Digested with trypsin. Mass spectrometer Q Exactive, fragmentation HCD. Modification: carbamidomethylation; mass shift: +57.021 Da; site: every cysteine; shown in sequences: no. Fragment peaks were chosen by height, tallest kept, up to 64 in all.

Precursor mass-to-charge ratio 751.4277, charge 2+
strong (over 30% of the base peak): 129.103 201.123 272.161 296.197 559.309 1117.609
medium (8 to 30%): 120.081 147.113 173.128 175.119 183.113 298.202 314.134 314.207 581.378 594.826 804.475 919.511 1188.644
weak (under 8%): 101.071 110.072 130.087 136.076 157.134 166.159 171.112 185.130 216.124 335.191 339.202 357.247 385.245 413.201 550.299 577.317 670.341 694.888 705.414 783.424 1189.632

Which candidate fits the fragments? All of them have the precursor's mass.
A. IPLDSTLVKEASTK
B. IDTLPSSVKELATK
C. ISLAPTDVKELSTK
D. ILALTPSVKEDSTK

It's C: ISLAPTDVKELSTK. Matched ions (b and y): 3 for A, 2 for B, 14 for C and 3 for D.

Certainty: 99%
Labelled peaks: 147.113 y1, 335.191 y3, 577.317 y5, 705.414 y6, 804.475 y7, 919.511 y8, 1117.609 y10, 559.309 y10++, 1188.644 y11, 594.826 y11++, 694.888 y13++, 201.123 b2, 314.207 b3, 385.245 b4, 129.103 y1-H2O, 130.087 y1-NH3, 550.299 y10-H2O++, 183.113 b2-H2O, 296.197 b3-H2O, 173.128 a2, 357.247 a4, 157.134 internal LA-CO, 185.130 internal LA, 272.161 internal SLA, 314.134 internal PTD, 413.201 internal PTDV, 670.341 internal PTDVKE